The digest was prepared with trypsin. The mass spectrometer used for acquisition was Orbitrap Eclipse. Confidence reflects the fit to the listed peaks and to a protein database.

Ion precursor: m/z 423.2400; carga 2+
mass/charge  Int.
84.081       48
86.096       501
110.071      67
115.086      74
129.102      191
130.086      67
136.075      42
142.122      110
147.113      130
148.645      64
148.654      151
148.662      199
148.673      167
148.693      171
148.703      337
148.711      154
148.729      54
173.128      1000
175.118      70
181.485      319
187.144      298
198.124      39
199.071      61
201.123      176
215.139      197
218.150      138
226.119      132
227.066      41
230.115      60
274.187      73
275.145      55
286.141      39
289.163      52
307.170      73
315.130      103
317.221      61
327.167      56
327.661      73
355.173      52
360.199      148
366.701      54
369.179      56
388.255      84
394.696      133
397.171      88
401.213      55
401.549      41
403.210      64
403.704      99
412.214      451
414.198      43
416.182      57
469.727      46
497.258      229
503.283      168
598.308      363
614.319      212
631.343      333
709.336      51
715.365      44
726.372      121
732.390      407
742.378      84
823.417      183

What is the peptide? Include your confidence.
LTQDAVAK
Certainty: near certain

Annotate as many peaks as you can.
mz,ion
147.113,y1
218.150,y2
317.221,y3
388.255,y4
503.283,y5
631.343,y6
732.390,y7
366.701,y7++
215.139,b2
129.102,y1-H2O
130.086,y1-NH3
201.123,y2-NH3
614.319,y6-NH3
307.170,y6-H2O++
715.365,y7-NH3
187.144,a2
286.141,internal DAV
315.130,internal QDA
414.198,internal QDAV
84.081,immonium K-NH3
86.096,immonium L/I

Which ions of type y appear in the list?
y1, y2, y3, y4, y5, y6 and y7.

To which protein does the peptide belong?
RNA transcription, translation and transport factor protein (RTRAF, Q9Y224), residues 164 to 171.